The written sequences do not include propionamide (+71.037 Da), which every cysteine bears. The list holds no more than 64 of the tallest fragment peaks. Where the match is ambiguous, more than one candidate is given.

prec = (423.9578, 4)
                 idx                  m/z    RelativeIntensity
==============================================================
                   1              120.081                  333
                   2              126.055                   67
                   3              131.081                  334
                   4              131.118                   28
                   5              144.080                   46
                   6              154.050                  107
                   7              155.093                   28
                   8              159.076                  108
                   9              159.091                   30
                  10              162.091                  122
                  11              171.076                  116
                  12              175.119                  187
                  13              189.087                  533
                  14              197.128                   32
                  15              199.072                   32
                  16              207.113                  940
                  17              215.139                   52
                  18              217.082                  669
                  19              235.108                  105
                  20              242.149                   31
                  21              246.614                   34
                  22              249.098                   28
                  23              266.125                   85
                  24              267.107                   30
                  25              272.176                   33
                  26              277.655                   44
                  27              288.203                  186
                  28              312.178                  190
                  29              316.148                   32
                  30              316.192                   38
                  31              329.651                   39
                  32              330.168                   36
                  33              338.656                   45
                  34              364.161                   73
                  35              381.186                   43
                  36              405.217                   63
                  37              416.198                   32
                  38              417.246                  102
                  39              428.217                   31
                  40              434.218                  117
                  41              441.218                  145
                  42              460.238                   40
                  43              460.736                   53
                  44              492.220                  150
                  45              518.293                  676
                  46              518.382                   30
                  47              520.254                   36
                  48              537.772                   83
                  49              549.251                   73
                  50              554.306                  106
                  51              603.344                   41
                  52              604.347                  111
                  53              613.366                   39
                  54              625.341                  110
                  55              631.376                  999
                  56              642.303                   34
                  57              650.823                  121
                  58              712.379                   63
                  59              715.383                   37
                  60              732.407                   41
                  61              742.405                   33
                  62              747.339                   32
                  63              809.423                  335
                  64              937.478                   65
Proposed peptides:
1) SFSAPEHQPSALEHR	99%
Formula: C73H109N23O24 | Mass error: +0.3 ppm | Bonds covered: 11 of 14 | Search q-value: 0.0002 | Taxon: Bos taurus | Measured neutral mass: 1691.802 Da
Ions assigned: 207.113 (a2), 809.423 (y7), 120.081 (Imm-F), 312.178 (y2), 175.119 (y1), 492.220 (internal PEHQ), 441.218 (y3), 650.823 (y11^2), 434.218 (y11^3), 625.341 (y5), 554.306 (y4), 235.108 (b2), 537.772 (y9^2), 364.161 (internal PEH), 937.478 (y8), 405.217 (y7^2), 712.379 (y6), 460.736 (y8-17^2), 277.655 (y4^2), 460.238 (y8-18^2), 642.303 (y11-17^2)

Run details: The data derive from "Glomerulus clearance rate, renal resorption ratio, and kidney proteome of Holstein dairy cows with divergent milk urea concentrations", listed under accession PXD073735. Derived from Bos taurus. Conditions of this sample: strain: German Holstein; material: kidney cortex and medulla; medium: total mixed ration, 15% crude protein. The proteins were cleaved with trypsin. MS/MS acquired on Q Exactive HF.